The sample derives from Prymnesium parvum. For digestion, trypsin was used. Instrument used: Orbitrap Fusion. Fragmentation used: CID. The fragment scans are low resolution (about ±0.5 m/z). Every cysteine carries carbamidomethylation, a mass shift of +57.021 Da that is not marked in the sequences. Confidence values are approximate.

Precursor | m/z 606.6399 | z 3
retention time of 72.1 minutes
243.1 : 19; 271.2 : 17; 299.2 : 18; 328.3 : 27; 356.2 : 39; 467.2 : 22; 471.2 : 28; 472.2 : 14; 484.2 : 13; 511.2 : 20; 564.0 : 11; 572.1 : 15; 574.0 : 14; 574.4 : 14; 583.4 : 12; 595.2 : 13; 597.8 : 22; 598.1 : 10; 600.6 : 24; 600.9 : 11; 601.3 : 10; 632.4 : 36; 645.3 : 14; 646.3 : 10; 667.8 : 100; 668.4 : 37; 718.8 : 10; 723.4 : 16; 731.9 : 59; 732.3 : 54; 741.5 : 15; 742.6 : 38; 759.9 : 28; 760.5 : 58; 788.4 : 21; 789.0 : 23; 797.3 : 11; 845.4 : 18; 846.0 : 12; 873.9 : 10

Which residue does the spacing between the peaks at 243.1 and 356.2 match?
The step is 113.1; leucine or isoleucine (L/I) has residue mass 113.1 and matches it.

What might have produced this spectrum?
1. AGNLQAELNFAQKEER, 99%

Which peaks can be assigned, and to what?
| m/z | ion |
|---|---|
| 243.1 | b3 |
| 356.2 | b4 |
| 467.2 | b5-NH3 |
| 484.2 | b5 |
| 511.2 | y8^2 |
| 600.9 | prec-H2O^3 |
| 632.4 | y10^2 |
| 667.8 | y11^2 |
| 731.9 | y12^2 |
| 760.5 | y6 |
| 788.4 | y13^2 |
| 797.3 | b8 |
| 845.4 | y14^2 |
| 873.9 | y15^2 |

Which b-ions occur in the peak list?
b3, b4, b5 and b8.

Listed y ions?
y6, y8, y10, y11, y12, y13, y14 and y15.

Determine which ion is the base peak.
m/z 667.8, ion y11^2, the last 11 residues (AELNFAQKEER), charge 2+.

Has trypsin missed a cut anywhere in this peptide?
1 missed: after K13.